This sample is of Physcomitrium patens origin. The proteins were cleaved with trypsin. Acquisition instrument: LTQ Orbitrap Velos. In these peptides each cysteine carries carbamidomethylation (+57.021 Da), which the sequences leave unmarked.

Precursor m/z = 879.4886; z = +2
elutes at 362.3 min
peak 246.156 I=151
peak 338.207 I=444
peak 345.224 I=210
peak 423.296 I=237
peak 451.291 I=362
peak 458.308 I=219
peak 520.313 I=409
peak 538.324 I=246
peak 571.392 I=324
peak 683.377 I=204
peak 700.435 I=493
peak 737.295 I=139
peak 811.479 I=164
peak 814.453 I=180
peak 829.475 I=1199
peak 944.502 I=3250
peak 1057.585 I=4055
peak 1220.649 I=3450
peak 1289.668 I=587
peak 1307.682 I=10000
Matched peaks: 246.156: y2, 338.207: b3, 345.224: y3, 423.296: a4, 451.291: b4, 458.308: y4, 520.313: b5-H2O, 538.324: b5, 571.392: y5, 683.377: b6-H2O, 700.435: y6, 829.475: y7, 944.502: y8, 1057.585: y9, 1220.649: y10, 1289.668: y11-H2O, 1307.682: y11
Sequences that fit:
1. [-17.0265]-QILISYLDEEILVAR [confident, 99%]
Modified residues: cyclisation to pyroglutamate on the N-terminus; Monoisotopic mass: 1756.9611 Da; Error: +0.9 ppm; Backbone bonds with an ion: 11 of 14; Protein match: Plastid lipid-associated protein/fibrillin conserved domain-containing protein (LOC112287534, A0A2K1JYZ8); Location: 280-294; Residues whose order the peaks leave open: Q1-L3, A14-R15